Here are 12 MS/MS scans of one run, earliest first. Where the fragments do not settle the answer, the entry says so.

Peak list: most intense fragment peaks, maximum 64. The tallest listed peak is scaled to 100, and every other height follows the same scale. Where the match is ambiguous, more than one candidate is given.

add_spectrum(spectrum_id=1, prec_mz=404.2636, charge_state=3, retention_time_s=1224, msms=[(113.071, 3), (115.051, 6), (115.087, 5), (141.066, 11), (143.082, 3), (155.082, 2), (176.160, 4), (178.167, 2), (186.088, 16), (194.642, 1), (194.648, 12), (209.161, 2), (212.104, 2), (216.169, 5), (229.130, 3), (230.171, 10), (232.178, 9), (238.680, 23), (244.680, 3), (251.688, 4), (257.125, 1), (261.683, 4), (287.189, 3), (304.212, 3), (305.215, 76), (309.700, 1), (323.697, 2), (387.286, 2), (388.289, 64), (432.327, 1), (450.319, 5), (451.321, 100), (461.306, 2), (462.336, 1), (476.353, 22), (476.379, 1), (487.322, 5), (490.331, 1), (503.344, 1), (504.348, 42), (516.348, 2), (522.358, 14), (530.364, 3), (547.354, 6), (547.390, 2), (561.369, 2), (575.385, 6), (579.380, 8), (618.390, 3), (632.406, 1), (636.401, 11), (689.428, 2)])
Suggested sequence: K(+304.21)AAGGAK(+304.21)
Confidence: likely, 65%
Lower-ranked matches: (+304.21)-KAAGGAK(+304.21) [long shot, 5%]
Assignments (first sequence):
GG internal	115.051
AA-CO internal	115.087
AA internal	143.082
AGG internal	186.088
AAGG internal	257.125
y2++	261.683
cleaved tag	305.215
y1+	451.321
a2+	476.353
b2-NH3+	487.322
b2+	504.348
y2+	522.358
a3+	547.390
y3-H2O+	561.369
b3+	575.385
y3+	579.380
y4-H2O+	618.390
b4+	632.406
y4+	636.401
b5+	689.428

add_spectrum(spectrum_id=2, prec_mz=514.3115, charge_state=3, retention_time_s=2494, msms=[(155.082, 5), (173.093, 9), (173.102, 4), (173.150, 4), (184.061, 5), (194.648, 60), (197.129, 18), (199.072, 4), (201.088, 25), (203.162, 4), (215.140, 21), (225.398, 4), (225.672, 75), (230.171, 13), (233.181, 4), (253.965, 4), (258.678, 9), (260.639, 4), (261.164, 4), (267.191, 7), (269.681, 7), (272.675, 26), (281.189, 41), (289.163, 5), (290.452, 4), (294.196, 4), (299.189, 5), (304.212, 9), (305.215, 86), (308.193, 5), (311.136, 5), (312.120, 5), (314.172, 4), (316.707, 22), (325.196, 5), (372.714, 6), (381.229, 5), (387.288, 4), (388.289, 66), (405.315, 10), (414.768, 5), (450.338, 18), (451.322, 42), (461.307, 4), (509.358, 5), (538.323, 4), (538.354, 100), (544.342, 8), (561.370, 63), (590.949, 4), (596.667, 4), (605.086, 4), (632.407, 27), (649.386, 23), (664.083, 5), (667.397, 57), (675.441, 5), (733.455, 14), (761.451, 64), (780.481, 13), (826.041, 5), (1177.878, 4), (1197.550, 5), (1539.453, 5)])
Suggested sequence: K(+304.21)QAEIESK(+304.21)
Confidence: very likely, 90%
Lower-ranked matches: none
Assignments:
AE-CO internal	173.093
AE internal	201.088
y2-NH3++	261.164
y2++	269.681
b2-NH3++	272.675
b2++	281.189
cleaved tag	305.215
b3-NH3++	308.193
AEI internal	314.172
b3++	316.707
y3-H2O++	325.196
b4-NH3++	372.714
b4++	381.229
a1+	405.315
y1+	451.322
y2+	538.354
b2-NH3+	544.342
b2+	561.370
b3+	632.407
y3-H2O+	649.386
y3+	667.397
a4+	733.455
b4+	761.451
y4+	780.481

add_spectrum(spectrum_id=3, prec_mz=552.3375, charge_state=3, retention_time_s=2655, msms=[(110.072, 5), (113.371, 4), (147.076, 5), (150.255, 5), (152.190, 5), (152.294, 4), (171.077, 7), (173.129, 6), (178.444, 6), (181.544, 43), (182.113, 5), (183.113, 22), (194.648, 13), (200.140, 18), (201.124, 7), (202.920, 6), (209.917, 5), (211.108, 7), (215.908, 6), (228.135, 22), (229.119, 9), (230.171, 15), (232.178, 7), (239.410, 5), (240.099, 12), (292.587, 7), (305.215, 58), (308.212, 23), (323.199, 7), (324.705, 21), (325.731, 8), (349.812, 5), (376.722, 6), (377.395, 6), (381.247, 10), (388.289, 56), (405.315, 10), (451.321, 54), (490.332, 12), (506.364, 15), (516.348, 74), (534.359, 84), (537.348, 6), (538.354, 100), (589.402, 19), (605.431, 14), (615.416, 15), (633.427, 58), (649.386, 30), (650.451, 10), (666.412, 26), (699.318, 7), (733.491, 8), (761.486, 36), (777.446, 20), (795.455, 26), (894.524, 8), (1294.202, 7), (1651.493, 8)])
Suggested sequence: K(+304.21)TVQVEQSK(+304.21)
Confidence: near certain, 98%
Lower-ranked matches: none
Assignments:
TV-CO internal	173.129
TV-H2O internal	183.113
VQ-CO internal	200.140
TV internal	201.124
VE-H2O internal	211.108
VQ internal	228.135
VE internal	229.119
cleaved tag	305.215
b3-H2O++	308.212
y3-H2O++	324.705
b4++	381.247
a1+	405.315
y1+	451.321
a2+	506.364
b2-H2O+	516.348
b2+	534.359
y2+	538.354
a3+	605.431
b3-H2O+	615.416
b3+	633.427
y3-NH3+	649.386
y3+	666.412
a4+	733.491
b4+	761.486
y4-H2O+	777.446
y4+	795.455
y5+	894.524

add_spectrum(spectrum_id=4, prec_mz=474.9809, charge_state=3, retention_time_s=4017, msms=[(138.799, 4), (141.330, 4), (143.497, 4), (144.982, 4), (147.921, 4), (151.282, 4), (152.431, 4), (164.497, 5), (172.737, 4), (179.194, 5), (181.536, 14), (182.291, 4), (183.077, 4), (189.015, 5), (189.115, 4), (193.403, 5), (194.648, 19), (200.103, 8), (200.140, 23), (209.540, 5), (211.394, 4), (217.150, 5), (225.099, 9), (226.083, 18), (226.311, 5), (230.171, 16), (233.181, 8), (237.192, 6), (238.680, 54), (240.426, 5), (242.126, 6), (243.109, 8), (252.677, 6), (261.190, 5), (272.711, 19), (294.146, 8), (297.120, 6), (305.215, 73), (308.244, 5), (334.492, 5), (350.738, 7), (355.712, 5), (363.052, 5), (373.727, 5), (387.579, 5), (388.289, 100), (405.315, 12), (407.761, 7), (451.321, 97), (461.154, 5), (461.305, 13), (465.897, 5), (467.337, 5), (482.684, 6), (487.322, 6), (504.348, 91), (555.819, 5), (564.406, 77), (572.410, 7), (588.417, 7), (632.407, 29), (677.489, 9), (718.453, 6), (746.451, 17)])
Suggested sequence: K(+304.21)AQNLLK(+304.21)
Confidence: likely, 65%
Lower-ranked matches: none
Assignments:
b2++	252.677
cleaved tag	305.215
b4++	373.727
a1+	405.315
y1+	451.321
b2-NH3+	487.322
b2+	504.348
y2+	564.406
b3+	632.407
y3+	677.489
a4+	718.453
b4+	746.451

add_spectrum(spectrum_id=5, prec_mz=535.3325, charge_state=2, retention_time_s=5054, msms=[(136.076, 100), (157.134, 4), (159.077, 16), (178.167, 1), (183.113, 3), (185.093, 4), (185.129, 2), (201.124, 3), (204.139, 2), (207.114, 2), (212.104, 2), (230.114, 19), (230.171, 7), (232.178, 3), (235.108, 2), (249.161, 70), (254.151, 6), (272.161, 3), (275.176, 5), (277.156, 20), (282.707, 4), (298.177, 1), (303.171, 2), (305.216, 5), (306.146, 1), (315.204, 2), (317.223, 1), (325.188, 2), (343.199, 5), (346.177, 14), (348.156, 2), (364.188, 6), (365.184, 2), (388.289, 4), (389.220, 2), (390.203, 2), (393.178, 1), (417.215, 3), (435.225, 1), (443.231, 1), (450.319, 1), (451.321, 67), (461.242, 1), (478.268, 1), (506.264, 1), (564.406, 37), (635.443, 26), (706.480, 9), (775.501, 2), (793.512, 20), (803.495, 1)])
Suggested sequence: YLSAALK(+304.21)
Confidence: near certain, 98%
Lower-ranked matches: none
Assignments:
immonium Y	136.076
AL-CO internal	157.134
SA internal	159.077
LS-H2O internal	183.113
AL internal	185.129
LS internal	201.124
SAA-H2O internal	212.104
SAA internal	230.114
a2+	249.161
LSA-H2O internal	254.151
LSA internal	272.161
b2+	277.156
cleaved tag	305.216
LSAA internal	343.199
b3-H2O+	346.177
b3+	364.188
b4-H2O+	417.215
b4+	435.225
y1+	451.321
a5+	478.268
b5+	506.264
y2+	564.406
y3+	635.443
y4+	706.480
y5-H2O+	775.501
y5+	793.512

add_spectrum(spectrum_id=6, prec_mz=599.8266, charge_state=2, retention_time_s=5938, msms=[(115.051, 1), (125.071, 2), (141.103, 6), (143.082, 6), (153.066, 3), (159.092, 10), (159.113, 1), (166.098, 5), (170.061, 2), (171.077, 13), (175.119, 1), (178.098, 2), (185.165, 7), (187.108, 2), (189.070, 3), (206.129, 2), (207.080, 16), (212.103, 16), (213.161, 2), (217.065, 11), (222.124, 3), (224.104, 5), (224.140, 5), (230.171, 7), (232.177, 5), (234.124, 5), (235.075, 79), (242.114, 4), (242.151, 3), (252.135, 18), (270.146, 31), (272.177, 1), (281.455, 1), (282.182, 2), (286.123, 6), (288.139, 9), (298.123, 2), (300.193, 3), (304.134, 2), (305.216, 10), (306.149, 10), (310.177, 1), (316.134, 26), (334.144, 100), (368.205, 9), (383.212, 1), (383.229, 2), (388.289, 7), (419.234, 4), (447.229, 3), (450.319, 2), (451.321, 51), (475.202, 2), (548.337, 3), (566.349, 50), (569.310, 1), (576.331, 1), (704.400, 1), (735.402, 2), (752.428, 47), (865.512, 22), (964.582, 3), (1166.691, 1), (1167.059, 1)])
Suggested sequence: M(+15.99)SVIWDK(+304.21)
Confidence: near certain, 99%
Lower-ranked matches: none
Assignments:
immonium W	159.092
SV-CO internal	159.113
b2-CH4SO+	171.077
VI-CO internal	185.165
SV internal	187.108
a2+	207.080
VI internal	213.161
b2-H2O+	217.065
b2+	235.075
b3-CH4SO+	270.146
SVI-H2O internal	282.182
SVI internal	300.193
cleaved tag	305.216
a3+	306.149
b3-H2O+	316.134
b3+	334.144
b4-CH4SO+	383.229
a4+	419.234
b4+	447.229
y1+	451.321
y2-H2O+	548.337
y2+	566.349
b5-CH4SO+	569.310
y3-NH3+	735.402
y3+	752.428
y4+	865.512
y5+	964.582

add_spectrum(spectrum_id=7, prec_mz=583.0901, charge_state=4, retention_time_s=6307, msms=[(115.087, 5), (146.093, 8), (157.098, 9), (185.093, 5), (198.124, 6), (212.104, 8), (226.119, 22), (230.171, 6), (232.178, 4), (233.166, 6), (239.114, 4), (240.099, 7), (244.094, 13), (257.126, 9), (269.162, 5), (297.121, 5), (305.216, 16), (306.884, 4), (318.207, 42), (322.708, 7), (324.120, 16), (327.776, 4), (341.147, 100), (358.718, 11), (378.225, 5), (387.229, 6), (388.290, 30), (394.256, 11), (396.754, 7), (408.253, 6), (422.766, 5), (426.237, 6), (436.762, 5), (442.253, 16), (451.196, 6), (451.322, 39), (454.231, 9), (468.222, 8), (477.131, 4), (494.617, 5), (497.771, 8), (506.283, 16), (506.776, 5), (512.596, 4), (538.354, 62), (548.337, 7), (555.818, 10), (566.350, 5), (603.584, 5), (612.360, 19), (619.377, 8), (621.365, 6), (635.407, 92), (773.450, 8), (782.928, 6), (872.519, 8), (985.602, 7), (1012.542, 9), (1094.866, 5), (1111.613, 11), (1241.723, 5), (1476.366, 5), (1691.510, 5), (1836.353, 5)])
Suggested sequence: QQGPGK(+304.21)EVIPQDIPSK(+304.21)
Confidence: very likely, 90%
Lower-ranked matches: none
Assignments:
PS-CO internal	157.098
PS internal	185.093
PQ-CO internal	198.124
GPG internal	212.104
PQ internal	226.119
b2-H2O+	239.114
b2-NH3+	240.099
QD internal	244.094
b2+	257.126
b3-NH3+	297.121
cleaved tag	305.216
y3++	318.207
PQD internal	341.147
b6-NH3++	442.253
b5-NH3+	451.196
y1+	451.322
IPQD internal	454.231
b5+	468.222
b7-H2O++	506.283
b7-NH3++	506.776
y2+	538.354
b8-H2O++	555.818
b9-H2O++	612.360
GK(+304.21)E internal	619.377
b9++	621.365
y3+	635.407
b12-NH3++	782.928
b7-NH3+	1012.542
b8-NH3+	1111.613
b9+	1241.723

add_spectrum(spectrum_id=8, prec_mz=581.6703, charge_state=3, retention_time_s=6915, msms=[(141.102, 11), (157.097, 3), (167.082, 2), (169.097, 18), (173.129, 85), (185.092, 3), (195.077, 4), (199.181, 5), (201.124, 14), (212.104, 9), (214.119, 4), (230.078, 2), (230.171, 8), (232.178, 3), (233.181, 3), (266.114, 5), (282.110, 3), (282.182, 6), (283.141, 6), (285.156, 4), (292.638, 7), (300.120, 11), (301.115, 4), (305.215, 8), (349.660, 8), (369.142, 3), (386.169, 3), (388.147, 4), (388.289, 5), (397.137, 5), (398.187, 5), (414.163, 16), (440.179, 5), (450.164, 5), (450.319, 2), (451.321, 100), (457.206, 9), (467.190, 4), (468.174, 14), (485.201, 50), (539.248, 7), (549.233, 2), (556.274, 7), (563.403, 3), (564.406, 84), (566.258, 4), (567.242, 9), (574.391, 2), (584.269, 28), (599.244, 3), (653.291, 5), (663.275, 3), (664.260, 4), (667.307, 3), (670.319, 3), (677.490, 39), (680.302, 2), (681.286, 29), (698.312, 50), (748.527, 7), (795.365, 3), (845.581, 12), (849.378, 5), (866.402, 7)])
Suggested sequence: TVPSDNAVNPAILK(+304.21)
Confidence: very likely, 90%
Lower-ranked matches: none
Assignments:
PA-CO internal	141.102
PS-CO internal	157.097
PS-H2O internal	167.082
PA internal	169.097
a2+	173.129
PS internal	185.092
b2+	201.124
NP internal	212.104
VN internal	214.119
DN internal	230.078
PSD-H2O internal	282.110
PAI internal	282.182
NPA internal	283.141
NAV internal	285.156
PSD internal	300.120
DNA internal	301.115
cleaved tag	305.215
SDNA internal	388.147
PSDN internal	414.163
y1+	451.321
PSDNA internal	485.201
y2+	564.406
PSDNAV internal	584.269
b7-H2O+	667.307
y3+	677.490
y4+	748.527
y5+	845.581

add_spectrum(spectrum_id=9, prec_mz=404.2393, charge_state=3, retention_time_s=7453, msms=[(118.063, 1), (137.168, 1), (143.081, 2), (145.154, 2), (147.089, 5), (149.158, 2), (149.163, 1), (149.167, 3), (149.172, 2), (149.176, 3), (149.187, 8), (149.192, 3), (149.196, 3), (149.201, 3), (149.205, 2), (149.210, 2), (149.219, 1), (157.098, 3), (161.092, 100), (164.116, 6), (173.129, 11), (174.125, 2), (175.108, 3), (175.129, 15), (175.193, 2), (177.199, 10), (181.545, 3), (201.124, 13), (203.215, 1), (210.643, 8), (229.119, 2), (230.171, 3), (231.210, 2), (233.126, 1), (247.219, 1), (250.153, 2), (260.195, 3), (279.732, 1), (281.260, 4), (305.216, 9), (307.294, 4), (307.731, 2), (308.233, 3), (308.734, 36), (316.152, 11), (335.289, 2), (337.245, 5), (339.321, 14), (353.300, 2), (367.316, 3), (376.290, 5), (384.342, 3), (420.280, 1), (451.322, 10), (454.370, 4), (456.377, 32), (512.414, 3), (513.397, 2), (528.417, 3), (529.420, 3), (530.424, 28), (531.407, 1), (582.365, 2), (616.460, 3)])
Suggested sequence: unassigned

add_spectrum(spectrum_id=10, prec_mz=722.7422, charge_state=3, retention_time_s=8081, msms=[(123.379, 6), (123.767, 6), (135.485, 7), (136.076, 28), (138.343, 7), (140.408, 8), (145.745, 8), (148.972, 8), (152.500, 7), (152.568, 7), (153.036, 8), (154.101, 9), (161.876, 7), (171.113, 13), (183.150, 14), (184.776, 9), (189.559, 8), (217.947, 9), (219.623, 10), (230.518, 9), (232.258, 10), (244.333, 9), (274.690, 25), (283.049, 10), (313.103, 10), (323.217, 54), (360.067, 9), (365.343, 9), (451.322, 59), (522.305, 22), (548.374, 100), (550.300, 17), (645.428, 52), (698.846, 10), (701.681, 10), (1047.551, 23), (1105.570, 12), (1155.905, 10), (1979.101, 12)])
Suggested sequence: IGELHPSLAETPLYPPK(+304.21)
Confidence: very likely, 90%
Lower-ranked matches: none
Assignments:
immonium Y	136.076
b2+	171.113
y2++	274.690
y3++	323.217
y1+	451.322
a5+	522.305
y2+	548.374
b5+	550.300
y3+	645.428
b10+	1047.551
y15-NH3+	1979.101

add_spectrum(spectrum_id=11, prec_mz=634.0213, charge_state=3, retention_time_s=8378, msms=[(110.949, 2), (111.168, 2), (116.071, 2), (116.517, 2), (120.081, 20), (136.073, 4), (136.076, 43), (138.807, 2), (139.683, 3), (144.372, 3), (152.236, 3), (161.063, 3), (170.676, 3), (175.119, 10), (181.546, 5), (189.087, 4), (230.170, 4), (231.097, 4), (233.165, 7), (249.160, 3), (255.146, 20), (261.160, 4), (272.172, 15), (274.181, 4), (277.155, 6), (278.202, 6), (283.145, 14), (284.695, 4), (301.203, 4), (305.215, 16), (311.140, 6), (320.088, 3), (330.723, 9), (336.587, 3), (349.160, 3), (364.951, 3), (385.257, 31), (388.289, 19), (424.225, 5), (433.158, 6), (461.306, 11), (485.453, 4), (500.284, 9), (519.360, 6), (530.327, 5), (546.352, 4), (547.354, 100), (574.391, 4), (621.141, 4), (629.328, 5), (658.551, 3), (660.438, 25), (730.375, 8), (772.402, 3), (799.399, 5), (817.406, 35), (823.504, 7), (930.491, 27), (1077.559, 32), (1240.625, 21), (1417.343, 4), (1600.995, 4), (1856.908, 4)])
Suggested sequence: NK(+304.21)IYFLSTEDLPR
Confidence: near certain, 99%
Lower-ranked matches: none
Assignments:
immonium F	120.081
immonium Y	136.076
y1+	175.119
ST internal	189.087
TE internal	231.097
FL-CO internal	233.165
IY-CO internal	249.160
y2-NH3+	255.146
FL internal	261.160
y2+	272.172
b2++	274.181
IY internal	277.155
YF-CO internal	283.145
cleaved tag	305.215
YF internal	311.140
b3++	330.723
y3+	385.257
IYF internal	424.225
STED internal	433.158
y4+	500.284
a2+	519.360
b2-NH3+	530.327
b2+	547.354
y5+	629.328
b3+	660.438
y6+	730.375
y7-H2O+	799.399
y7+	817.406
b4+	823.504
y8+	930.491
y9+	1077.559
y10+	1240.625

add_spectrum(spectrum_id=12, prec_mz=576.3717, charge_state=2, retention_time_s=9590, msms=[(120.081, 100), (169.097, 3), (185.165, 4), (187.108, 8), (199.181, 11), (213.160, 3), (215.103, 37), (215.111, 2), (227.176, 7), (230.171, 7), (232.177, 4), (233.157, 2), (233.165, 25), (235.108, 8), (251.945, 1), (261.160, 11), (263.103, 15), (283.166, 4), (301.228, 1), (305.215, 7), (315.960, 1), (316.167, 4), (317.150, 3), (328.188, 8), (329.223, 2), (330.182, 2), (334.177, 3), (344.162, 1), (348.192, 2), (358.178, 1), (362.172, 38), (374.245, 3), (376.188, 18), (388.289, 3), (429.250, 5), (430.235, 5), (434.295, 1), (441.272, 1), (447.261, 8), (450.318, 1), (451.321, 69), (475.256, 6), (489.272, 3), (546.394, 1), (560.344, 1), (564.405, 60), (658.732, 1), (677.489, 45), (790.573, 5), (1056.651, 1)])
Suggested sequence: VDFILLK(+304.21)
Confidence: very likely, 95%
Lower-ranked matches: none
Assignments:
immonium F	120.081
a2+	187.108
IL-CO internal	199.181
b2+	215.103
IL internal	227.176
FI-CO internal	233.165
DF-CO internal	235.108
FI internal	261.160
DF internal	263.103
cleaved tag	305.215
a3+	334.177
b3-H2O+	344.162
b3+	362.172
FIL internal	374.245
DFI internal	376.188
y1-NH3+	434.295
a4+	447.261
y1+	451.321
b4+	475.256
DFIL internal	489.272
y2-H2O+	546.394
y2+	564.405
y3+	677.489
y4+	790.573

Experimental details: Biological source: Mus musculus. The study asks whether chronic fluoxetine treatment in young adulthood changes the synaptic proteome of the cerebral cortex in the Ts65Dn Down syndrome mouse model compared with euploid littermates. Male trisomic and euploid mice received fluoxetine or water from 28 to 88 days of age (4 per group), and synaptic fractions were compared by multiplexed quantitative proteomics. Cortex synaptic (Triton-insoluble) fraction; urea/thiourea extraction, barocycler trypsin digestion, TMTpro 16plex labelling, high-pH reversed-phase fractionation with concatenation; nanoLC C18 on Orbitrap Eclipse with FAIMS (CV -45/-60/-75), HCD MS2. The sample: strain: Ts65Dn x B6C3F1 offspring; material: cerebral cortex synaptic fraction; extract: Triton-insoluble synaptic fraction. The protease here was trypsin.